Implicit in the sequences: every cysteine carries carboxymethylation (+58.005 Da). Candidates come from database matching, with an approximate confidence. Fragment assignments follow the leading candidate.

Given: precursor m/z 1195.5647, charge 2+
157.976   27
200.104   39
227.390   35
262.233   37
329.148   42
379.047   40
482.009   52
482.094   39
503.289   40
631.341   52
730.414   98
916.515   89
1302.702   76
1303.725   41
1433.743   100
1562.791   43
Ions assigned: b2 = 200.10 | b3 = 329.15 | y4 = 503.29 | y5 = 631.34 | y6 = 730.41 | y8 = 916.52 | y12 = 1302.70 | y13 = 1433.74 | y14 = 1562.79
Sequence: AQEACGPLEMDSALSVVQNLEK
How sure: 90%
Molecular formula: C99H164N26O38S2
Calculated monoisotopic mass: 2389.1141 Da
Precursor mass error: +0.3 ppm
Matched intensity: 68%
Protein match: Talin-1 (Tln1, P26039)
Location: 1041-1062
Organism: Mus musculus
Neutral mass: 2389.115 Da
Order not shown by the fragments: A1-Q2, A4-L8, D11-L14, S15-V16, N19-K22

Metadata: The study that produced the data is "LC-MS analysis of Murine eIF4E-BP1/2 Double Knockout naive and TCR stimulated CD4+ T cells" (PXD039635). Organism: Mus musculus. The sample: material: CD4+ T cells. Digestion of the proteins employed trypsin. The data come from Orbitrap Fusion.